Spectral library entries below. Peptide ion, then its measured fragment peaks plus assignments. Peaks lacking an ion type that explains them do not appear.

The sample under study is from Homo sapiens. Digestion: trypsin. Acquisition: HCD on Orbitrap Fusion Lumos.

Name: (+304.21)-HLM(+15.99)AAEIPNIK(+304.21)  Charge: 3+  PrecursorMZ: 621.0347
BEGIN PEAKS
[212.103 26] [PN internal]
[278.182 19] [b2++]
[305.214 7] [intact tag]
[325.186 6] [IPN internal]
[351.700 69] [b3++]
[379.740 10] [y4-NH3++]
[387.218 100] [b4++]
[388.253 26] [y4++]
[414.278 7] [a1+]
[422.737 60] [b5++]
[442.273 27] [b1+]
[451.320 58] [y1+]
[487.258 78] [b6++]
[555.357 17] [b2+]
[564.404 27] [y2+]
[661.420 6] [y3-NH3+]
[678.446 23] [y3+]
[702.392 6] [b3+]
[758.474 5] [y4-NH3+]
[775.499 99] [y4+]
[844.467 8] [b5+]
[909.511 16] [b6-CH4SO+]
[973.508 29] [b6+]
[1022.594 7] [b7-CH4SO+]
[1086.590 10] [b7+]
END PEAKS
Estimated confidence: confident